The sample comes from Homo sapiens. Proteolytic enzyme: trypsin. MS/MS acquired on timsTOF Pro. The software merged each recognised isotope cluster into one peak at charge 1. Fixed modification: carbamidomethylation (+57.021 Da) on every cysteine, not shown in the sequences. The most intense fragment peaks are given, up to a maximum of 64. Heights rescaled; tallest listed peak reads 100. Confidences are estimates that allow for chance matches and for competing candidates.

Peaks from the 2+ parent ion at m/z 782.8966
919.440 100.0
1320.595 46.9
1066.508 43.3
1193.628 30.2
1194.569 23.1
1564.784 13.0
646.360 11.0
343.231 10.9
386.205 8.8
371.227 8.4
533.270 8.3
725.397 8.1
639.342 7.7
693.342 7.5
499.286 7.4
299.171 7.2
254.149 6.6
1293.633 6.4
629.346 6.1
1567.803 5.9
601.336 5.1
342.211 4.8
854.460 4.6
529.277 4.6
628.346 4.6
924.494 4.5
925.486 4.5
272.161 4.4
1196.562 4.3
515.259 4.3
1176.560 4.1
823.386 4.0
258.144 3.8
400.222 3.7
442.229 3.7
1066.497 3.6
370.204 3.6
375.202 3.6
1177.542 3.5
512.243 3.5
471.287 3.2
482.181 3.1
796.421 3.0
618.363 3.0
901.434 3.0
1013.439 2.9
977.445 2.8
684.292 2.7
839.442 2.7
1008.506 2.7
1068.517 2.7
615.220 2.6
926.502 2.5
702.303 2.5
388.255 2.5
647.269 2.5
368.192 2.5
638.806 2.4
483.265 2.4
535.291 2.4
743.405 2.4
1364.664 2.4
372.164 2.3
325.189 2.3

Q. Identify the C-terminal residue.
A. Residue: lysine (K).

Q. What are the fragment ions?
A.
254.149 → b3-H2O
258.144 → internal-SAV
272.161 → b3
299.171 → internal-AVQ
371.227 → b4
375.202 → internal-VQF
386.205 → internal-SAVQ
499.286 → b5
618.363 → a6
628.346 → b6-H2O
638.806 → y12-NH3++
646.360 → b6
693.342 → y7
725.397 → b7-H2O
743.405 → b7
901.434 → y9-H2O
919.440 → y9
1066.508 → y10
1176.560 → y11-H2O
1177.542 → y11-NH3
1194.569 → y11
1293.633 → y12
1364.664 → y13
1564.784 → precursor

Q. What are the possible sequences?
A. ISAVQFPESADTTAK [99%]